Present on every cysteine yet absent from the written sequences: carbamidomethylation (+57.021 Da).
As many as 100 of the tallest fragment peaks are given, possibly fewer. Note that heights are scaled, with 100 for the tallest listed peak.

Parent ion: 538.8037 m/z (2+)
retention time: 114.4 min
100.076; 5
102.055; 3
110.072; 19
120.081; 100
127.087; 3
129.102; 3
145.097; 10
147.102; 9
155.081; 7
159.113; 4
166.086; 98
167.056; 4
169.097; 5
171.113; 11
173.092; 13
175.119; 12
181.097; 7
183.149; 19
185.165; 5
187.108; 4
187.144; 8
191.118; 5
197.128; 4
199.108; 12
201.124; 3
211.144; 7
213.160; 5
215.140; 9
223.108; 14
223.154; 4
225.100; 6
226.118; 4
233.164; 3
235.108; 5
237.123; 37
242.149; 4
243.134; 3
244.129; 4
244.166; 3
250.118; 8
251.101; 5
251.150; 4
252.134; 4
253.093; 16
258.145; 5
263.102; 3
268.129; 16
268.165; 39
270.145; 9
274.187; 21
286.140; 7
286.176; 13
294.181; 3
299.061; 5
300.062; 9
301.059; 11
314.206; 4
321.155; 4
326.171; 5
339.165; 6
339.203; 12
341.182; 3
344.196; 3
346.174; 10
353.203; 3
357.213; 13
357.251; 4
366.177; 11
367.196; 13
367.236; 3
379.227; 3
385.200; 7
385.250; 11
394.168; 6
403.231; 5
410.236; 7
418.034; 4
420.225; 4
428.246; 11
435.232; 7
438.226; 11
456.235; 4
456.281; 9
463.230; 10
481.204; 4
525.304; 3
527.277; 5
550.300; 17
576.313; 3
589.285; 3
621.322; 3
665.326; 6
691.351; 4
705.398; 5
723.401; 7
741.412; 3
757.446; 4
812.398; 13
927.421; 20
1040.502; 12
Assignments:
| m/z | ion |
|---|---|
| 166.09 | y1 +F |
| 237.12 | y2 +A |
| 621.32 | y6 |
| 173.09 | b2 +AT |
| 286.18 | b3 +L |
| 456.28 | b5 +VA |
| 741.41 | b8 +PTS |
| 155.08 | b2-H2O |
| 268.17 | b3-H2O |
| 367.24 | b4-H2O |
| 723.40 | b8-H2O |
| 145.10 | a2 |
| 252.13 | APT-H2O internal |
| 258.15 | SVA internal |
| 268.13 | PTS-H2O internal |
| 270.15 | APT internal |
| 286.14 | PTS internal |
| 314.21 | TLV internal |
| 120.08 | imm. F |
Suggested sequence: ATLVAPTSVAF 0.99
Modified residues: none | Intensity explained: 40% | Neutral mass: 1075.593 Da | Termini: one end was not made by the enzyme | Order not shown by the fragments: A1-T2, V4-A5, P6-S8

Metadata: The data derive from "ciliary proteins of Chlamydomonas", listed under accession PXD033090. The material is from Chlamydomonas reinhardtii. Experimental condition: strain: 21gr (CC-1690, mt+); genotype: wild type; material: cilia. Proteins were cut into peptides with trypsin. The measurements used Q Exactive HF as the mass spectrometer and HCD for fragmentation.